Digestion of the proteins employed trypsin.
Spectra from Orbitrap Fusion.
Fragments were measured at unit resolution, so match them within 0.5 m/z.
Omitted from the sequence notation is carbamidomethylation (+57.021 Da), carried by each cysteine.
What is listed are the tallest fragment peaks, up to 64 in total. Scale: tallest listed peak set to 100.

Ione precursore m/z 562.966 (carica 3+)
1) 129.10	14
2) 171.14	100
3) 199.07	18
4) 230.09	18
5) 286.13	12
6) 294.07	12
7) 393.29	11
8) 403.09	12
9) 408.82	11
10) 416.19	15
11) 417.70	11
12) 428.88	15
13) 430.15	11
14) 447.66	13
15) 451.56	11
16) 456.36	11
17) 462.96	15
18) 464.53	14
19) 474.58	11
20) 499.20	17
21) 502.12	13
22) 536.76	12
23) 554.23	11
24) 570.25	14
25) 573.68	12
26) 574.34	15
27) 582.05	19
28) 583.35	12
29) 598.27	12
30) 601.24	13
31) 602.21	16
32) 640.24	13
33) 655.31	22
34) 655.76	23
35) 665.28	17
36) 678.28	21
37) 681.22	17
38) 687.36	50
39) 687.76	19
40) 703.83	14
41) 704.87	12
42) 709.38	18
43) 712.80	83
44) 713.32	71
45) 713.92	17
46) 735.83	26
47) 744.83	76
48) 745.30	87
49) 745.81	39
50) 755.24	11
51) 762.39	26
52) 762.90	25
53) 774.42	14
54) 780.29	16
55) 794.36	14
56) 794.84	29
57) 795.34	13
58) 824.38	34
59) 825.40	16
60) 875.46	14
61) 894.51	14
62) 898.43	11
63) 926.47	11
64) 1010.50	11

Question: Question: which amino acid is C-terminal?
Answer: Lysine (K)

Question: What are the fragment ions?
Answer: y(2) +M[+15.9949]K = 294.07, y(6) = 665.28, y(7) +D = 780.29, y(10)++ +RPI = 573.68, y(11)++ +G = 602.21, y(13)++ +GL = 687.36, y(14)++ +D = 745.30, b(2) +VV = 199.07, y(1)-H2O = 129.10, a(2) = 171.14, a(3) = 286.13, b(8) or y(15)++ = 794.36

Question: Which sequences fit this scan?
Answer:
* VVDGLGRPIDGKGEM[+15.9949]K | almost certain

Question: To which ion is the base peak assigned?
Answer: m/z 171.14 corresponds to a(2), i.e. the first 2 residues (VV), charge 1+, minus CO.

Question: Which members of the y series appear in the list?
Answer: y2, y6, y7, y10, y11, y13 and y14.

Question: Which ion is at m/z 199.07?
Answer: Peak at m/z 199.07, assigned b(2): the first 2 residues (VV), charge 1+.

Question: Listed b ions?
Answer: b2.